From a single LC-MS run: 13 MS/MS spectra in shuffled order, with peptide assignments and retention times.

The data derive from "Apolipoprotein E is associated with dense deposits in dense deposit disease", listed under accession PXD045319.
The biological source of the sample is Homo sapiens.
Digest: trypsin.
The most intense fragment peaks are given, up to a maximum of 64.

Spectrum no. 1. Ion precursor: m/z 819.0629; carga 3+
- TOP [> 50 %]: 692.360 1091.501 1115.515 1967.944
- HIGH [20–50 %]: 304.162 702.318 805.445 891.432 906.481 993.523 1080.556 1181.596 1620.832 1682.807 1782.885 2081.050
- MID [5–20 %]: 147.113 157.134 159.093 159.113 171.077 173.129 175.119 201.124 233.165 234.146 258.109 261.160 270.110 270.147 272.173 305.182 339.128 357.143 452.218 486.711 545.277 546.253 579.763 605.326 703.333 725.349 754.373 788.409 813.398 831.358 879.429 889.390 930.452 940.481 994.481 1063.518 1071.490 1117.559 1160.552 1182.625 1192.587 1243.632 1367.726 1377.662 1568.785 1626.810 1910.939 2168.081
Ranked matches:
1) EGTSLGEVGGPDLKGQVEPWDER (very strong, 99%)
Peak labels:
  1967.944 y18
  1115.515 y9
  1682.807 y15
  702.318 y5
  891.432 y16++
  2081.050 y19
  304.162 y2
  175.119 y1
  813.398 y14++
  831.358 y6
  2168.081 y20
  159.093 Imm-W
  1910.939 y17
  1568.785 y13
  357.143 b4-H2O
  754.373 b16-H2O++
  270.110 b3-H2O
Eluted at 52.8 min

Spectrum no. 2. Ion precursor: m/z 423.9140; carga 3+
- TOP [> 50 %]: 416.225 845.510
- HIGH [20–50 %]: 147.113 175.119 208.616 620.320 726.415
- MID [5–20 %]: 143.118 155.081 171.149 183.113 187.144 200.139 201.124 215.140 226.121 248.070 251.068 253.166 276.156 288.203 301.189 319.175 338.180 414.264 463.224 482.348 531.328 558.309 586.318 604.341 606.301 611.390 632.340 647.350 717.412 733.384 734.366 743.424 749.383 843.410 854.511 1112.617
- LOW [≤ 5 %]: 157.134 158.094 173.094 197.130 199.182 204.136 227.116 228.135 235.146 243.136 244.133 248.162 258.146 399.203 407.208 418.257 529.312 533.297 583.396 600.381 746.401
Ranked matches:
1) IRLVEDKPGSR (very strong, 99%)
Peak labels:
  416.225 y4
  726.415 b6
  175.119 y1
  208.616 y4++
  611.390 b5
  319.175 y3
  482.348 b4
  253.166 b2-NH3
  854.511 b7
  158.094 y1-NH3
  399.203 y4-NH3
  583.396 a5
Eluted at 19.4 min

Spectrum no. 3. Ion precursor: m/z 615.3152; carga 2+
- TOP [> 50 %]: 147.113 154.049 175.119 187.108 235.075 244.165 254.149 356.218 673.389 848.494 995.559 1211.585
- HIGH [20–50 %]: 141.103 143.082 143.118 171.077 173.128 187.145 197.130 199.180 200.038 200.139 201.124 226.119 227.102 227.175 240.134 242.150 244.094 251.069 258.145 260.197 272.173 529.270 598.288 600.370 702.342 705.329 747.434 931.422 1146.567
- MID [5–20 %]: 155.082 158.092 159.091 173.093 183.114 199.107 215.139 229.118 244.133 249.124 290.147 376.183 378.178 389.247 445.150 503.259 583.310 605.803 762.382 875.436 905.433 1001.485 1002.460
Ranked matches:
1) SM(+15.99)FTFVEKPK (very strong, 99%)
Peak labels:
  995.559 y8
  147.113 y1
  235.075 b2
  848.494 y7
  244.165 y2
  171.077 b2-CH4SO
  747.434 y6
  600.370 y5
Eluted at 35.0 min

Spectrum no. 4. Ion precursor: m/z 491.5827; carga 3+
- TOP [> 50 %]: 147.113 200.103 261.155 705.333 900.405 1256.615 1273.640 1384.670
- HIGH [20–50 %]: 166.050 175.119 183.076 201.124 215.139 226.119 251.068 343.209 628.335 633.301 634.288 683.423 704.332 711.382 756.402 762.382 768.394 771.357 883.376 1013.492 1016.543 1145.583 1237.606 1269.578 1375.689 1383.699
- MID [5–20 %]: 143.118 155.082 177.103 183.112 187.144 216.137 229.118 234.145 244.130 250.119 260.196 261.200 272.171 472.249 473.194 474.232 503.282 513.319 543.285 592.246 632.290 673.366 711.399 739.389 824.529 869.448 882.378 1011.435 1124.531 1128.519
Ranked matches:
1) AQQEERLDEINK (very strong, 99%)
Peak labels:
  1273.640 y10
  147.113 y1
  1384.670 y11-NH3
  200.103 b2
  1256.615 y10-NH3
  261.155 y2
  183.076 b2-NH3
  1145.583 y9
  1016.543 y8
  244.130 y2-NH3
  503.282 y4
Eluted at 21.3 min

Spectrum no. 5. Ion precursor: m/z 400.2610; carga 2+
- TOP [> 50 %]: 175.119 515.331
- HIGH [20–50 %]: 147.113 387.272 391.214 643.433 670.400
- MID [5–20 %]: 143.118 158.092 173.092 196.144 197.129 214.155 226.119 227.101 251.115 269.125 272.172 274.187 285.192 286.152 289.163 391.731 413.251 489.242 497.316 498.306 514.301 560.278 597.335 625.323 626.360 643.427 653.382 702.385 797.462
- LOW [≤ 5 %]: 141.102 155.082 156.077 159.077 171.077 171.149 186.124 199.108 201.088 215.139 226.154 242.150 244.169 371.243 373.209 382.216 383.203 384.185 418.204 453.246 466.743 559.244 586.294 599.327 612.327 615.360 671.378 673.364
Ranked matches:
1) KGVQIVR (very strong, 98%)
Peak labels:
  515.331 y4
  175.119 y1
  387.272 y3
  498.306 y4-NH3
  285.192 b3
  158.092 y1-NH3
  274.187 y2
  413.251 b4
  497.316 y4-H2O
  186.124 b2
Eluted at 14.0 min

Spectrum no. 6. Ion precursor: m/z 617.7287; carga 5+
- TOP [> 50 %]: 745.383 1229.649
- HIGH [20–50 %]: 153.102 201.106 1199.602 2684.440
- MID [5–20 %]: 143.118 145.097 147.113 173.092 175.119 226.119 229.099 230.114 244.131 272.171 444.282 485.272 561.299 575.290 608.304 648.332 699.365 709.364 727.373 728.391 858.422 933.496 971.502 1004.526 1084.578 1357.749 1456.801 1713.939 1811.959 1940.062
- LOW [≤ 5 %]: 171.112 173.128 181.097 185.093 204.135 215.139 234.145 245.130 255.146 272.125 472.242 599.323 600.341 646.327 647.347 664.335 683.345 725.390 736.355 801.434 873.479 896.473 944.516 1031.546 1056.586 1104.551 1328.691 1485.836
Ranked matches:
1) ATPMPSRPSTTPFIDKKPTSAKPSSTTPR (very strong, 99%)
Peak labels:
  745.383 y7
  1229.649 y12
  201.106 internal-PM-CO
  2684.440 y25
  648.332 y6
  145.097 a2
  1940.062 y18-H2O
  272.171 y2
  173.092 b2
  727.373 y7-H2O
  229.099 internal-PM
  1357.749 y13
  561.299 y5
  175.119 y1
  485.272 internal-PTSAK
  1713.939 y16
  244.131 internal-DK
  1485.836 y14
  944.516 y9
  245.130 internal-PF
  873.479 y8
  255.146 y2-NH3
  185.093 internal-PS
  1031.546 y10
  272.125 internal-PSS
Eluted at 29.2 min

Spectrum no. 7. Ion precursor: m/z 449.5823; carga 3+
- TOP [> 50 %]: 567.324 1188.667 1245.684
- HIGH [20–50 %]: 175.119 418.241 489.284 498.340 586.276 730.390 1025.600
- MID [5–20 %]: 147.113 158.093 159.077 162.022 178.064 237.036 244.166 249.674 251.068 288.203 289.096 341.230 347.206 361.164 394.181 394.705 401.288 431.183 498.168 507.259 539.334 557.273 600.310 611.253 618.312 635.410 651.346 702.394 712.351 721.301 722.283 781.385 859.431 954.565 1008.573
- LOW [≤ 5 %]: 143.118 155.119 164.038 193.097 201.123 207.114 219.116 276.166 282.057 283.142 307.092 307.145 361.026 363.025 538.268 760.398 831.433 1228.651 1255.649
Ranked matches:
1) TGYAYRHPLIR (very strong, 99%)
Peak labels:
  1245.684 y10
  1188.667 y9
  1025.600 y8
  175.119 y1
  498.340 y4
  249.674 y4++
  954.565 y7
  159.077 b2
  288.203 y2
  1008.573 y8-NH3
  401.288 y3
  158.093 y1-NH3
  1228.651 y10-NH3
Looks chimeric with: RLAPEYEAAATR, 3+, precursor 449.91. Ions: y2 276.166, b3 341.230, y3 347.206, y4 418.241, b5 567.324, b6 730.390, y7 781.385, b7 859.431
Eluted at 24.5 min

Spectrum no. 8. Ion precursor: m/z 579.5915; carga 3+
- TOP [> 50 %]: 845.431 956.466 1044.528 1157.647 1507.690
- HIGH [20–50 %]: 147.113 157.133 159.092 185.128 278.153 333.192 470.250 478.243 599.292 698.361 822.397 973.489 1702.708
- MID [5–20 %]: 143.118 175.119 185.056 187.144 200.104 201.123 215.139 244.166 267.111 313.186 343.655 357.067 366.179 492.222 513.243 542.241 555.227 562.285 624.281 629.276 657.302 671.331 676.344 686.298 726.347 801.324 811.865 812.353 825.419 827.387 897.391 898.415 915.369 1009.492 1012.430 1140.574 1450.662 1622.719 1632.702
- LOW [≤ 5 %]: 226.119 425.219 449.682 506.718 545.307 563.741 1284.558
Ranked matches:
1) NDGHYRGDPNWFMK (very strong, 99%)
Peak labels:
  1507.690 y12
  147.113 y1
  159.092 Imm-W
  822.397 y6
  278.153 y2
  657.302 y10++
  811.865 y13++
  1450.662 y11
  915.369 b8
  1012.430 b9
  555.227 b10-NH3++
  1622.719 y13
  492.222 internal-YRGD
  425.219 y3
  449.682 b8-NH3++
  563.741 b10++
  506.718 b9++
Looks chimeric with: LAQFVEHWK, 2+, precursor 579.31. Ions: b2 185.128, b3 313.186, y2 333.192, y3 470.250, y4 599.292, y5 698.361, y6 845.431, y7 973.489, y8 1044.528
Eluted at 40.1 min

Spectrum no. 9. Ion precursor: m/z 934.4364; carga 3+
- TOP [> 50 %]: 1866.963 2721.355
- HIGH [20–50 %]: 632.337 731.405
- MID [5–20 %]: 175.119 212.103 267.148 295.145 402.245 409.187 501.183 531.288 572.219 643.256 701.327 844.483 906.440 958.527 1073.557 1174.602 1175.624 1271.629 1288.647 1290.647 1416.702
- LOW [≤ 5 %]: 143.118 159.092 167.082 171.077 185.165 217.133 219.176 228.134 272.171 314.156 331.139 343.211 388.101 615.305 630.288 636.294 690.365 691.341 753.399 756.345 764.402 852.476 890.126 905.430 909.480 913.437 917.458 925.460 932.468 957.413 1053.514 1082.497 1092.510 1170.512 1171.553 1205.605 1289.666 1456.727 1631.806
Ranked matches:
1) FFNPFSNNMASQQNTDNLVTEQVR (very strong, 99%)
Peak labels:
  731.405 y6
  632.337 y5
  1073.557 y9
  267.148 a2
  175.119 y1
  1288.647 y11
  1174.602 y10
  844.483 y7
  409.187 b3
  958.527 y8
  1271.629 y11-NH3
  295.145 b2
  402.245 y3
  1416.702 y12
  531.288 y4
  1170.512 b10
  615.305 y5-NH3
  1631.806 y14
Eluted at 69.9 min

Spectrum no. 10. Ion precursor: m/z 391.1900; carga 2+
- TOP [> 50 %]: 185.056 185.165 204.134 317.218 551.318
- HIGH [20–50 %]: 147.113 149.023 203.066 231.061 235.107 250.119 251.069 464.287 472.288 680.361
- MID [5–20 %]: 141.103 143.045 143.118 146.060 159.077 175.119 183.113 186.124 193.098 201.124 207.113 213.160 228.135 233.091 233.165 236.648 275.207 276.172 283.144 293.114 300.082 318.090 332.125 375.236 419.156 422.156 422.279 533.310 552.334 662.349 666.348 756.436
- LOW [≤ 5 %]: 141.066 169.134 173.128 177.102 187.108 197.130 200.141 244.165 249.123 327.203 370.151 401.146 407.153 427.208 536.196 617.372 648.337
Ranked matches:
1) DDSFLGK (very strong, 99%)
Peak labels:
  204.134 y2
  551.318 y5
  317.218 y3
  147.113 y1
  203.066 a2
  231.061 b2
  464.287 y4
  186.124 y2-H2O
  666.348 y6
  533.310 y5-H2O
  300.082 b3-H2O
  318.090 b3
  648.337 y6-H2O
  187.108 y2-NH3
Eluted at 30.8 min

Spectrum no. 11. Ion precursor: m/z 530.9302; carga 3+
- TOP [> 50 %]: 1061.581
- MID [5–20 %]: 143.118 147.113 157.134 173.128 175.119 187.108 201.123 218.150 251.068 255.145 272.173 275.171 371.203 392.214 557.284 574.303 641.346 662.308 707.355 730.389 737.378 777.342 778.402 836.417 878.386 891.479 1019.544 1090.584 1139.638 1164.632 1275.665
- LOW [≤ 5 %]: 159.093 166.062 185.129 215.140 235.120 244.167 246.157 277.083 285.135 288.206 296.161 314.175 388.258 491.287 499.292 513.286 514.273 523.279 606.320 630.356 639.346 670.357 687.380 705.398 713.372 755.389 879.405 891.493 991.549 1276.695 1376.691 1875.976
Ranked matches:
1) DVRWPTETDVSSAK (very strong, 99%)
Peak labels:
  147.113 y1
  187.108 a2
  707.355 y7
  737.378 b6-H2O
  201.123 y2-NH3
  557.284 b4
  371.203 b3
  392.214 y4
  218.150 y2
  159.093 Imm-W
  606.320 y6
  491.287 y5
  1376.691 y12
  755.389 b6
Eluted at 39.0 min

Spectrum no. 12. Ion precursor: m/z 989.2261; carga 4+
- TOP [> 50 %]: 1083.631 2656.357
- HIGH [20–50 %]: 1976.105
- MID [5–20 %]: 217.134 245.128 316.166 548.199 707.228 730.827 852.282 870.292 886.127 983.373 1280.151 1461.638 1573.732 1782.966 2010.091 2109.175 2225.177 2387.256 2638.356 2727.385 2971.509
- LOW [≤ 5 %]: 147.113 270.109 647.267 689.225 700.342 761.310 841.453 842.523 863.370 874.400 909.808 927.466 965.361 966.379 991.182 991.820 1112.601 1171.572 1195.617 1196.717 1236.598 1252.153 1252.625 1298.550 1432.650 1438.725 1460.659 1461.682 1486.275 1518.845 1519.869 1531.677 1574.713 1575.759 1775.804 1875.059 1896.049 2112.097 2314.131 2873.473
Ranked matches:
1) DGSC(+57.02)SAEYIPFAPGDYDVNITYGGAHIPGSPFRVPVK (very strong, 99%)
Peak labels:
  2656.357 y25
  1083.631 y10
  316.166 internal-PFA
  245.128 internal-PF
  870.292 b8
  1782.966 y17
  2010.091 y19
  983.373 b9
  2109.175 y20
  2727.385 y26
  2387.256 y22
  2971.509 y28
  217.134 internal-PF-CO
  886.127 y25+++
  1280.151 y24++
  852.282 b8-H2O
  548.199 internal-PGDYD
  2638.356 y25-H2O
  707.228 b7
  965.361 b9-H2O
  1196.717 y11
  1896.049 y18
  270.109 internal-PGD
  909.808 y26+++
  842.523 y7
  1112.601 y21++
  689.225 b7-H2O
  991.182 y28+++
  1298.550 b12
  647.267 internal-PGDYDV
  1486.275 y28++
  841.453 y16++
  1518.845 y15
  147.113 y1
Eluted at 74.4 min

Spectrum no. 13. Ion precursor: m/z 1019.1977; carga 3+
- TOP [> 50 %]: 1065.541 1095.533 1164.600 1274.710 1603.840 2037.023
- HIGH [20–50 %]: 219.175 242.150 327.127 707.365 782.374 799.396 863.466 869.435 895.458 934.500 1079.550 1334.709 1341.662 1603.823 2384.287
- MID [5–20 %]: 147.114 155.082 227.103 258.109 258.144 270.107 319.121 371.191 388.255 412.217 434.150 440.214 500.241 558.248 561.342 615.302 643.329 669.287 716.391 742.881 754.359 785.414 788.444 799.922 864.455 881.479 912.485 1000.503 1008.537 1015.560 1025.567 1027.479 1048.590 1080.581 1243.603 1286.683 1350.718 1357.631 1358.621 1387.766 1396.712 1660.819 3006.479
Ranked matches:
1) QISDNQILLQELGPGDGIVMAFDNVLQK (very strong, 99%)
Peak labels:
  1164.600 y10
  1065.541 y9
  934.500 y8
  799.396 b7
  1603.823 y15
  327.127 internal-GPGD
  895.458 b8-NH3
  782.374 b7-NH3
  863.466 y7
  1334.709 y12
  242.150 b2
  1660.819 y16
  912.485 b8
  669.287 b6-NH3
  716.391 y6
  1008.537 b9-NH3
  388.255 y3
  440.214 internal-PGDGI
  558.248 b5
  1025.567 b9
  258.144 y2-NH3
  371.191 internal-LQE
  270.107 internal-PGD
  147.114 y1
Eluted at 90.0 min